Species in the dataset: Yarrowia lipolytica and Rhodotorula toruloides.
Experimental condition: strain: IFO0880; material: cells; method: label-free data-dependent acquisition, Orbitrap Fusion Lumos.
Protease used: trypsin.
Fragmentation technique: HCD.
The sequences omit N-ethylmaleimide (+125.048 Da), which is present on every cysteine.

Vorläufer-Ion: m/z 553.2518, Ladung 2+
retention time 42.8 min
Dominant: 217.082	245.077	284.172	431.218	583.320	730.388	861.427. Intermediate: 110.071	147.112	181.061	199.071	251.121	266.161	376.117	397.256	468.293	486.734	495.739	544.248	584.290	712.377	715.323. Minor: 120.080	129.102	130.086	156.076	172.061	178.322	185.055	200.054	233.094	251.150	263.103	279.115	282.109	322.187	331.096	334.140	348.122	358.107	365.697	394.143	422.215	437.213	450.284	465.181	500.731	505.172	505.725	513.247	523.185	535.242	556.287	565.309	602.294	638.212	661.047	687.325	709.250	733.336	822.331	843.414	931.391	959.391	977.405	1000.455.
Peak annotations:
y1	147.112
y2	284.172
y3	397.256
y4	468.293
y5	583.320
y6	730.388
y6++	365.697
y7	861.427
y7++	431.218
y8++	495.739
b2	245.077
b3	376.117
b4	523.185
b5	638.212
b6	709.250
b7	822.331
b8	959.391
y1-H2O	129.102
y1-NH3	130.086
y2-H2O	266.161
y4-H2O	450.284
y5-H2O	565.309
y6-H2O	712.377
y7-H2O	843.414
y7-H2O++	422.215
y8-H2O++	486.734
b3-H2O	358.107
b4-H2O	505.172
a2	217.082
a3	348.122
a8	931.391
precursor-H2O++	544.248
internal MF-CO	251.121
internal IH	251.150
internal FD	263.103
internal MF	279.115
internal AIH	322.187
internal FDA	334.140
internal MFD	394.143
internal DAIH	437.213
internal MFDA	465.181
imm(H)	110.071
imm(F)	120.080
Proposed peptide: DEMFDAIHK (near certain)
Calculated monoisotopic mass: 1104.4910 Da
Explained intensity: 91%
Bond coverage: 8 of 8
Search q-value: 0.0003
Stretches of unproven order: none